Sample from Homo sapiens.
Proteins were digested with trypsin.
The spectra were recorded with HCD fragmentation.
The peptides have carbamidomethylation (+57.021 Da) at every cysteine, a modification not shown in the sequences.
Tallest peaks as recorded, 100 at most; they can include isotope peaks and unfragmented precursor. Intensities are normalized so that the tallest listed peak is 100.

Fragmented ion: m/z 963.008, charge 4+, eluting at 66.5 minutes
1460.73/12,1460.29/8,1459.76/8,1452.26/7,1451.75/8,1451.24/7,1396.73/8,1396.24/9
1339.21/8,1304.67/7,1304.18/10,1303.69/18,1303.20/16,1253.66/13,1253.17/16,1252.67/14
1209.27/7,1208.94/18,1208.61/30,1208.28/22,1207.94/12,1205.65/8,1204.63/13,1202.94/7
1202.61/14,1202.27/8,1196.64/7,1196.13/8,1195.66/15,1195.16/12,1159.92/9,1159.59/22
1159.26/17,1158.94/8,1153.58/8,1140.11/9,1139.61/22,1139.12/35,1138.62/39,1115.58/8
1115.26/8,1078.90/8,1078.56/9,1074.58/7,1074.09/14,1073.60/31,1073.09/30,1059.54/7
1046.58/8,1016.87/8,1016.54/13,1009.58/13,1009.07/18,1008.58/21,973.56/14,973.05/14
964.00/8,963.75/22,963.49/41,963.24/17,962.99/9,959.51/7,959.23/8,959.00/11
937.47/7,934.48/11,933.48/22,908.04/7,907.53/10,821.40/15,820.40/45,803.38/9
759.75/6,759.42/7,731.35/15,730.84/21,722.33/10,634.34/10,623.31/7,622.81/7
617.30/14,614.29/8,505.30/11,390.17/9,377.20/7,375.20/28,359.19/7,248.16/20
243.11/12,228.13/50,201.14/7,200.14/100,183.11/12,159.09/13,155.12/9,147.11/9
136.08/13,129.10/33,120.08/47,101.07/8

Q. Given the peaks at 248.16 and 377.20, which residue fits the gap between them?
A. Peak-to-peak difference 129.04; matches glutamate (E), residue mass 129.04.

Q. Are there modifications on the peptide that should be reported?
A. No, none.

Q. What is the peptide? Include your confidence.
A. NLFNQWKQNATDIMEAMLKRLVSALIGEEKETK (99%)

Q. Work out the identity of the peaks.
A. 101.07: imm. Q | 120.08: imm. F | 129.10: y1-H2O | 147.11: y1 | 159.09: imm. W | 200.14: a2 | 201.14: a2 isotope | 228.13: b2 | 243.11: int. NQ | 248.16: y2 | 359.19: y3-H2O | 375.20: b3 | 377.20: y3 | 390.17: int. FNQ | 505.30: y4 | 614.29: b10-NH3++ | 617.30: b5 | 622.81: b10++ | 623.31: b10++ isotope | 634.34: y5 | 722.33: b12-NH3++ | 730.84: b12++ | 731.35: b12++ isotope | 759.42: y20+++ | 803.38: b6 | 820.40: y7 | 821.40: y7 isotope | 907.53: y16++ | 908.04: y16++ isotope | 933.48: y8 | 934.48: y8 isotope | 973.05: y17++ | 973.56: y17++ isotope | 1008.58: y18++ | 1009.07: y18++ isotope | 1009.58: y18++ 2nd isotope | 1046.58: y9 | 1059.54: b8 | 1073.09: y19++ | 1073.60: y19++ isotope | 1074.09: y19++ 2nd isotope | 1074.58: y19++ 3rd isotope | 1115.58: b29+++ | 1138.62: y20++ | 1139.12: y20++ isotope | 1139.61: y20++ 2nd isotope | 1140.11: y20++ 3rd isotope | 1158.94: y30+++ | 1195.16: y21++ | 1195.66: y21++ isotope | 1204.63: y11 | 1207.94: y31+++ | 1208.28: y31+++ isotope | 1208.61: y31+++ 2nd isotope | 1208.94: y31+++ 3rd isotope | 1252.67: y22++ | 1253.17: y22++ isotope | 1253.66: y22++ 2nd isotope | 1303.20: y23++ | 1303.69: y23++ isotope | 1451.24: y26-NH3++ | 1451.75: y26-NH3++ isotope | 1452.26: y26-NH3++ 2nd isotope | 1459.76: y26++

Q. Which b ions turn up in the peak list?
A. b2, b3, b5, b6, b8, b10, b12 and b29.

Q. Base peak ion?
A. m/z 200.14 is due to a2, that is, the first 2 residues (NL), charge 1+, minus CO.

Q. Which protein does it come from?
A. A-kinase anchor protein 4 (AKAP4, Q5JQC9), residues 410 to 442.